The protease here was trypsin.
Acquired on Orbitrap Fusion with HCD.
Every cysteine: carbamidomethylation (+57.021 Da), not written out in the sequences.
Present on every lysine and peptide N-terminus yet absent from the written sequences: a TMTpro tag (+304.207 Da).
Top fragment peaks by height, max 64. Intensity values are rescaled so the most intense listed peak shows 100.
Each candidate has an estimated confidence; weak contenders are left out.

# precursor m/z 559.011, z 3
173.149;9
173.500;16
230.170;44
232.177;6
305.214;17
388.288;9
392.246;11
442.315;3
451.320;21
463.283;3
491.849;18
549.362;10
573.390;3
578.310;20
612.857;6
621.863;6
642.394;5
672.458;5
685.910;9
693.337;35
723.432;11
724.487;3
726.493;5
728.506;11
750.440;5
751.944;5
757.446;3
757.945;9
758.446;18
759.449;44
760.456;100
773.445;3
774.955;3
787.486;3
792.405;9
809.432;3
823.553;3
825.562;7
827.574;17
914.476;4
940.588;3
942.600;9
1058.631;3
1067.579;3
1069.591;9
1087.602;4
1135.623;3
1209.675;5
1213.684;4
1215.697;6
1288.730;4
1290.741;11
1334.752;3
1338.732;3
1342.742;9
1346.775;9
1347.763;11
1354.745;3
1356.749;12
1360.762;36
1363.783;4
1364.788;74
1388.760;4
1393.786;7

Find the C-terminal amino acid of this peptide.
K (lysine).

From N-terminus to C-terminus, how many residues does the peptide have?
Residues: 7.

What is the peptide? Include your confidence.
SADDVKK - 99%

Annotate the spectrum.
451.320 y1 | 442.315 y2 2+ | 491.849 y3 2+ | 549.362 y4 2+ | 642.394 y6 2+ | 392.246 b1 | 463.283 b2 | 578.310 b3 | 693.337 b4 | 792.405 b5 | 612.857 b6 2+ | 305.214 cleaved tag